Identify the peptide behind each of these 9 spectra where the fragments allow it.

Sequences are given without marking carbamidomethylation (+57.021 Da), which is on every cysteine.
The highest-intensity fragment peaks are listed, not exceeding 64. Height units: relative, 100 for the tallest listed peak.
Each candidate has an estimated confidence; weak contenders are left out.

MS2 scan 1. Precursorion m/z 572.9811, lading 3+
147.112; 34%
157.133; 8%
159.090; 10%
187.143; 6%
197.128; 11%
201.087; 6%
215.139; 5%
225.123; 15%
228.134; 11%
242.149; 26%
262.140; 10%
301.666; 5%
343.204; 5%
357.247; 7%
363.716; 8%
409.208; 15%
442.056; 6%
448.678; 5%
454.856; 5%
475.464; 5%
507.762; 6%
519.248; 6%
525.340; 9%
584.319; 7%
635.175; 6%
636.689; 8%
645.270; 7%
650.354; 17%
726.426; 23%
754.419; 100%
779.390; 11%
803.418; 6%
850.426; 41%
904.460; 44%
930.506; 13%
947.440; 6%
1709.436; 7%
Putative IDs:
1. AQ(+0.98)LRNGLIAELQFDK (55%)
2. AQLRN(+0.98)GLIAELQFDK (40%)
Localization is not certain.
Species: Caenorhabditis elegans | Observed mass: 1715.921 Da
Interpreted peaks (first sequence):
147.112  y1
262.140  y2
409.208  y3
650.354  y5
779.390  y6
850.426  y7
201.087  b2
584.319  b5
754.419  b7
519.248  y4-H2O
726.426  a7
242.149  int. LQ

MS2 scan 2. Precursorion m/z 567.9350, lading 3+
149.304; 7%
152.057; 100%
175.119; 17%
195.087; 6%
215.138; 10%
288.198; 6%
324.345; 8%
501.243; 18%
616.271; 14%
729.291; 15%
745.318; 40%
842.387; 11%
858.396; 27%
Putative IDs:
1. HGFTNDGIIEDYYR as its M+2 isotope (90%)
Species: Caenorhabditis elegans | Observed mass: 1700.783 Da (M+2 peak)
Interpreted peaks:
175.119  y1
501.243  y3
616.271  y4
745.318  y5
858.396  y6
195.087  b2
729.291  b7

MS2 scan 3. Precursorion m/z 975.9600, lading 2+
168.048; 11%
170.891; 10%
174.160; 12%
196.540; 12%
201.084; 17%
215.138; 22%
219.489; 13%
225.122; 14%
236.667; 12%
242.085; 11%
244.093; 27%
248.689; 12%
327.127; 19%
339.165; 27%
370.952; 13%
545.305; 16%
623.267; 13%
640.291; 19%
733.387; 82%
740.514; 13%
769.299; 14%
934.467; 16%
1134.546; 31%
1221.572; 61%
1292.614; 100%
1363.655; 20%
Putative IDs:
1. ELNETAASAESNPNFDLK as its M+1 isotope (90%)
Species: Caenorhabditis elegans | Observed mass: 1949.905 Da (M+1 peak)
Interpreted peaks:
733.387  y6
934.467  y8
1134.546  y10
1221.572  y11
1292.614  y12
1363.655  y13
225.122  b2-H2O
339.165  b3-H2O
640.291  b6-H2O
215.138  a2
244.093  int. NE

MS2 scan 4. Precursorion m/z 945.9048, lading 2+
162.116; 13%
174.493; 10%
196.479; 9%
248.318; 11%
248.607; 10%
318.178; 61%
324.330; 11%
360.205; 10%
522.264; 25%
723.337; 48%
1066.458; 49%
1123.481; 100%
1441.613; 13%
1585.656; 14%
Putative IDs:
1. TGFGSGGGFGGGNN(+0.98)GGSGFGGGK (85%)
Species: Caenorhabditis elegans | Observed mass: 1889.795 Da
Interpreted peaks:
318.178  y4
522.264  y6
723.337  y9
1066.458  y13
1123.481  y14
1441.613  y18
1585.656  y20

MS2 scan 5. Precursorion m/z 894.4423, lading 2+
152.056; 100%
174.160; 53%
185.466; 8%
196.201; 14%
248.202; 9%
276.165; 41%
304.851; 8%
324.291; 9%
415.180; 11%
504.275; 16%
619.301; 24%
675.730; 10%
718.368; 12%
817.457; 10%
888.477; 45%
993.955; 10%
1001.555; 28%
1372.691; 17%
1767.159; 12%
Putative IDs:
1. ASEQENQLAVVN(+0.98)LDTR (99%)
Species: Caenorhabditis elegans | Observed mass: 1786.870 Da
Interpreted peaks:
276.165  y2
504.275  y4
619.301  y5
718.368  y6
888.477  y8
1001.555  y9
1372.691  y12

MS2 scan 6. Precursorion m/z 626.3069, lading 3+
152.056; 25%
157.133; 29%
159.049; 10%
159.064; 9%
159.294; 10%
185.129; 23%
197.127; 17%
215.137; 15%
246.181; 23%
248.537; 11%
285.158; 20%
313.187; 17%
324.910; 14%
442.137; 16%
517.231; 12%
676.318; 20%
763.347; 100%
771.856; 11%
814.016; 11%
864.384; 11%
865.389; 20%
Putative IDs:
1. ALQLEYFFTSGEDEVK as its M+1 isotope (90%)
Species: Caenorhabditis elegans | Observed mass: 1875.899 Da (M+1 peak)
Interpreted peaks:
246.181  y2
676.318  y6
763.347  y7
864.384  y8
185.129  b2
313.187  b3
157.133  a2
865.389  y8 iso1

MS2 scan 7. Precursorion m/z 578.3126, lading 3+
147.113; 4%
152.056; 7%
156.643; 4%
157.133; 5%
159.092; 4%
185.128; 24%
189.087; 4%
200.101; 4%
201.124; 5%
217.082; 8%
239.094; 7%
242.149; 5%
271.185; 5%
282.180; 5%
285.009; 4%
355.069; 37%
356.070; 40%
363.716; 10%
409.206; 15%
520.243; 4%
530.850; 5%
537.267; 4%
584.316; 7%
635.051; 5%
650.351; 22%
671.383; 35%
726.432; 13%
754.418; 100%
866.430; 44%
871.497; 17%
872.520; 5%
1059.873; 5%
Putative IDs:
1. AQLRN(+0.98)GLISELQFDK (75%)
Observed mass: 1731.916 Da
Interpreted peaks:
147.113  y1
409.206  y3
537.267  y4
650.351  y5
866.430  y7
200.101  b2
584.316  b5
754.418  b7
520.243  y4-NH3
189.087  int. SE-CO
201.124  int. IS
217.082  int. SE
242.149  int. QL

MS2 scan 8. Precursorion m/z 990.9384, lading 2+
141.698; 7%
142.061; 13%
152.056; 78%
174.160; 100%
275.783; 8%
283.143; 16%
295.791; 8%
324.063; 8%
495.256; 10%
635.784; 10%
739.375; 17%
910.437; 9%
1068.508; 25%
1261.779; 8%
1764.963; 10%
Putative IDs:
1. FYDEEEVTNNPFGYQK as its M+1 isotope (60%)
Observed mass: 1979.862 Da (M+1 peak)
Interpreted peaks:
495.256  y4
739.375  y6
1068.508  y9
283.143  a2

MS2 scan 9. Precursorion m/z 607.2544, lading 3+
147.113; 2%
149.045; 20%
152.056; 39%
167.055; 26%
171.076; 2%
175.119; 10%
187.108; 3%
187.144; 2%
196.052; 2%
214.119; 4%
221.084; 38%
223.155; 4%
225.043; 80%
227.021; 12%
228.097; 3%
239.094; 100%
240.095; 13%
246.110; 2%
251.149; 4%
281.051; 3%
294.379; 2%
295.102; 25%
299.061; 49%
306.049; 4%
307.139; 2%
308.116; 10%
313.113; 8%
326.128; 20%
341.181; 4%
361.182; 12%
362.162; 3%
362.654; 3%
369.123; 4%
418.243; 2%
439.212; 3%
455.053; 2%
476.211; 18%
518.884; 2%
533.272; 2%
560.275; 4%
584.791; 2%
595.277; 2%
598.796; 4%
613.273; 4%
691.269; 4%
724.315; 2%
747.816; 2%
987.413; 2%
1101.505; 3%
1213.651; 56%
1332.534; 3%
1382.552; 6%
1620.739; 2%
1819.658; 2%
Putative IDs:
1. GMHIGSYSMDQHN(+0.98)GER (90%)
Species: Caenorhabditis elegans | Observed mass: 1818.741 Da
Interpreted peaks:
175.119  y1
361.182  y3
476.211  y4
613.273  y5
307.139  y5++
691.269  y12++
747.816  y13++
326.128  b3
439.212  b4
362.162  y6-H2O++
362.654  y6-NH3++
308.116  b3-H2O

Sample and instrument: The sample derives from Caenorhabditis elegans. RNA pulldown study to find proteins that read 5-methylcytosine (m5C) and its oxidised derivatives (hm5C, hm5Cm, f5C) in C. elegans. Biotinylated RNA baits carrying modified cytosines in single-strand, double-strand and loop contexts were incubated with whole-worm lysates from gravid adults, with beads-only and unmodified-C baits as controls, in biological triplicate. Proteins were cut into peptides with trypsin. Data were collected on Q Exactive. Peaks come from MaxQuant's processed lists, in which most multiply charged fragments are given as 1+.